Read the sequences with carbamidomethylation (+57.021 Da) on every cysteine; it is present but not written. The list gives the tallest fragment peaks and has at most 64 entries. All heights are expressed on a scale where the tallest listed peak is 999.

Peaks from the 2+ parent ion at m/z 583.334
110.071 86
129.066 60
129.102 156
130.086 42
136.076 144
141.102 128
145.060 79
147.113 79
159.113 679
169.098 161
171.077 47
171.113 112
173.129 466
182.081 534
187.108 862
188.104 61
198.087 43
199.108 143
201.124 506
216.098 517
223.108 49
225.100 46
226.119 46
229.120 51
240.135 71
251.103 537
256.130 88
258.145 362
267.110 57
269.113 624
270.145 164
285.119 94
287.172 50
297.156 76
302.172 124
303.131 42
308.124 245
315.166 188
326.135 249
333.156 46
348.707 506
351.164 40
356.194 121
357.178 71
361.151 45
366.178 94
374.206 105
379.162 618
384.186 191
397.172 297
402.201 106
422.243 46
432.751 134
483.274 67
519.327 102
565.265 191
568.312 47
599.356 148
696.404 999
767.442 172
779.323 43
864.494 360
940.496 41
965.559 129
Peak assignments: 129.102 = y1-18, 130.086 = y1-17, 147.113 = y1, 173.129 = a2, 201.124 = b2, 258.145 = y2-17, 270.145 = internal TPA, 302.172 = b3, 348.707 = y6(2+), 356.194 = internal VQQ, 422.243 = internal PPVQ, 432.751 = y8(2+), 483.274 = y9(2+), 599.356 = y5, 696.404 = y6, 767.442 = y7, 864.494 = y8
Best hit: TVTPAPPVQQK
Posterior probability: 99%
Mods: none | Elemental formula: C52H88N14O16 | Calculated mass: 1164.6503 Da | Bond coverage: 6 of 10 | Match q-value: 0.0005 | Protein match: Apoptosis-inducing factor 1, mitochondrial (aifm1, A0A8M2BCB6) | Protein's organism: Danio rerio | Measured neutral mass: 1164.653 Da | Specificity: one end was not made by the enzyme | Order taken from the database: T1-V2, P7-Q10

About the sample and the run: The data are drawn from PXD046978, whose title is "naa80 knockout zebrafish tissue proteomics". Species of origin: Danio rerio. Sample details: material: gut; genotype: wild type. Proteins were cut into peptides with trypsin. MS/MS on Orbitrap Exploris 480, fragmentation by HCD.